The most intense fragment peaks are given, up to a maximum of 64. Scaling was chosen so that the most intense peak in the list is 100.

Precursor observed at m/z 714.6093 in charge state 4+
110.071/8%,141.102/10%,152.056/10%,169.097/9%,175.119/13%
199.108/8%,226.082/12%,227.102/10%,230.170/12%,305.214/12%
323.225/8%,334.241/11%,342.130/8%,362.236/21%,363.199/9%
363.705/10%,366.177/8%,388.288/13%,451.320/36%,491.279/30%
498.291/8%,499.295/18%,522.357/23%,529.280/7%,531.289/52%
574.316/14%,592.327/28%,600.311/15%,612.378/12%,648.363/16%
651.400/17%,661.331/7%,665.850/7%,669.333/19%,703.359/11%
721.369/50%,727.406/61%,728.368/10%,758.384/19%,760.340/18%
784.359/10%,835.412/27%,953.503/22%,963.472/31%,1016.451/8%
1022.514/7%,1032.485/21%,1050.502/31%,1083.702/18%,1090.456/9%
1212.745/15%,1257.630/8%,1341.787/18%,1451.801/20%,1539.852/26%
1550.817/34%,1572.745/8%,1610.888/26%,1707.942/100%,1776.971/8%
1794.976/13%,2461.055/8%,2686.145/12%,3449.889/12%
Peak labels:
y10-H3PO4	1707.94
y7-NH3^2	727.41
b4	721.37
y1	451.32
b7	1050.50
b6	963.47
b2	491.28
b3	592.33
b5	835.41
y9-H3PO4	1610.89
y8-H3PO4	1539.85
y2	522.36
b1	362.24
b7-H2O	1032.49
y6	1341.79
y4	1083.70
y3	651.40
y5	1212.75
b3-H2O	574.32
y11-H3PO4	1794.98
cleaved tag	305.21
a1	334.24
b4-H2O	703.36
internal-PA-CO	141.10
internal-PA	169.10
a7	1022.51
Interpretation: (+304.21)-GETENQSPAS(+79.97)EEEK(+304.21)EAK(+304.21)
Match confidence: confident
Formula: C98[13C]21H195N24[15N]6O47P; Mass error: +0.9 ppm; Share of listed intensity explained: 57%; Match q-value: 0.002; Organism: Mus musculus; Neutral mass: 2854.408 Da; Specificity: one end was not made by the enzyme

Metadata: Taxonomy: Mus musculus. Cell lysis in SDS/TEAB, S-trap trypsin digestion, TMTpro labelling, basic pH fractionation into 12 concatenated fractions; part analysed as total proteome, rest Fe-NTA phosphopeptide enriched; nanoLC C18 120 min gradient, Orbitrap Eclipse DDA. Conditions of this sample: material: chondrocytes; extract: phosphopeptide enriched (Fe-NTA); fraction: 10. The proteins were cleaved with trypsin.